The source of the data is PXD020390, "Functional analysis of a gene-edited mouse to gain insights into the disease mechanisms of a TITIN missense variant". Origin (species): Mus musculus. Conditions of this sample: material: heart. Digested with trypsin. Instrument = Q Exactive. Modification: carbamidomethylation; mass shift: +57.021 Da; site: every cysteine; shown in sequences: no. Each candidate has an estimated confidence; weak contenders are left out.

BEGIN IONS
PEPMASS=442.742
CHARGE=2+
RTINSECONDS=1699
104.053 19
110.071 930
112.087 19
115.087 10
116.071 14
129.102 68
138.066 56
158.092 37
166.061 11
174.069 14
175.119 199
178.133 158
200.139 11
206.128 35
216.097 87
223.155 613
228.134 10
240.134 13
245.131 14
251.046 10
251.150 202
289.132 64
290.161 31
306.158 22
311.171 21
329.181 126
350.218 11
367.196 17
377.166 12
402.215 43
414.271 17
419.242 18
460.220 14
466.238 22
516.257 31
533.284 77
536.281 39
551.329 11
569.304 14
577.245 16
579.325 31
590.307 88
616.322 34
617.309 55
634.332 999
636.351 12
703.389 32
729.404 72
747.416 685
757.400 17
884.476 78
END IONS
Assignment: HITNLMR
Probability: 99%
PTMs: none
Formula: C37H65N13O10S
Theoretical neutral mass: 883.4698 Da
Share of listed intensity explained: 87%
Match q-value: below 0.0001
Organism: Mus musculus
Observed mass: 883.469 Da
Peak identities:
104.053  immonium M
110.071  immonium H
112.087  immonium R-NH3
158.092  y1-NH3
175.119  y1
200.139  int NL-CO
216.097  int TN
223.155  a2
228.134  int NL
245.131  int LM
251.150  b2
289.132  y2-NH3
306.158  y2
311.171  int ITN-H2O
329.181  int ITN
402.215  y3-NH3
419.242  y3
460.220  int TNLM
466.238  b4
516.257  y4-NH3
533.284  y4
551.329  a5
579.325  b5
616.322  y5-H2O
617.309  y5-NH3
634.332  y5
729.404  y6-H2O
747.416  y6
884.476  precursor